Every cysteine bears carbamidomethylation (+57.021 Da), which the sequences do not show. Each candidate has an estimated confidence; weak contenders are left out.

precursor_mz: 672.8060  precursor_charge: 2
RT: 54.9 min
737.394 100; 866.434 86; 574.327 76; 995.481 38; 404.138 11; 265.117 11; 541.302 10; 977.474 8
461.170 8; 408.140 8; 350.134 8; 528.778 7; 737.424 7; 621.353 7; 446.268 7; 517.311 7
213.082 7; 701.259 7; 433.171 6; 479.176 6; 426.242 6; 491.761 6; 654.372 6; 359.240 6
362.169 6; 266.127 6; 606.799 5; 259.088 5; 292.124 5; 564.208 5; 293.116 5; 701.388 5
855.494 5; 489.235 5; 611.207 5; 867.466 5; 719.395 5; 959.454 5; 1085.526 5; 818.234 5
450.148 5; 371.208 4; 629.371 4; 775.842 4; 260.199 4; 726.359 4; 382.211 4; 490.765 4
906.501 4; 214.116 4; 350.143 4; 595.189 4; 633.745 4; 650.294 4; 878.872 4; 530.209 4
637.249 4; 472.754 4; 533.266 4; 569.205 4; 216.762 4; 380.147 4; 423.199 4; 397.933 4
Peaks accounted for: y3 +IAR 359.240, y4 +S 446.268, y5 +A 517.311, y6 +G 574.327, y7 +Y 737.394, y8 +E 866.434, y9 +E 995.481, b3 +ADY 350.134, b4 +E 479.176, y9-H2O 977.474, y9-H2O(2+) 489.235, b4-H2O 461.170, int(DYE) 408.140
Proposed sequence: ADYEEYGASIAR
Conf.: confident, 99%
Runners-up: nothing close
Molecular formula: C58H85N15O22; Calculated monoisotopic mass: 1343.5994 Da; Matched intensity: 58%; Cleavages seen: 7 of 11; Species: Schizosaccharomyces pombe; Neutral mass: 1343.597 Da

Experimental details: The biological material was derived from Schizosaccharomyces pombe 927. Conditions of this sample: material: mitochondria; extract: anti-cMyc immunoprecipitate. The protein sample was treated with trypsin for digestion. The peptides were measured on timsTOF Pro.